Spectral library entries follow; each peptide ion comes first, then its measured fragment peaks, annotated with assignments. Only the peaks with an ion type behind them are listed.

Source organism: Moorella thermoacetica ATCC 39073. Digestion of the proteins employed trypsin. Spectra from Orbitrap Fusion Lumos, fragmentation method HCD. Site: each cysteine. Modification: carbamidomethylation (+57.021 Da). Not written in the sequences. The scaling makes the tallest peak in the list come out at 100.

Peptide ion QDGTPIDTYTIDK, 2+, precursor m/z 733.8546
```
(129.10 : 13) "y1-H2O"
(130.09 : 10) "y1-NH3"
(136.08 : 15) "imm. Y"
(147.11 : 17) "y1"
(226.08 : 12) "b2-H2O"
(227.07 : 16) "b2-NH3"
(244.09 : 23) "b2"
(262.14 : 23) "y2"
(326.17 : 17) "internal PID"
(384.15 : 13) "b4-H2O"
(385.14 : 16) "b4-NH3"
(402.16 : 11) "b4"
(427.22 : 10) "internal TPID"
(476.27 : 15) "y4"
(533.28 : 16) "y9(2+)"
(639.34 : 13) "y5"
(691.33 : 12) "internal PIDTYT"
(724.85 : 23) "prec-H2O(2+)"
(855.41 : 38) "y7"
(968.49 : 14) "y8"
(1065.55 : 100) "y9"
(1223.62 : 11) "y11"
```
Estimated confidence: high, 99%

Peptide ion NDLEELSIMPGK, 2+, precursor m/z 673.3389
```
(129.10 : 69) "y1-H2O"
(147.11 : 15) "y1"
(204.13 : 11) "y2"
(230.08 : 33) "b2"
(301.19 : 100) "y3"
(343.16 : 21) "b3"
(432.23 : 22) "y4"
(632.34 : 16) "y6"
(874.47 : 16) "y8"
(1003.52 : 20) "y9"
```
Estimated confidence: high, 99%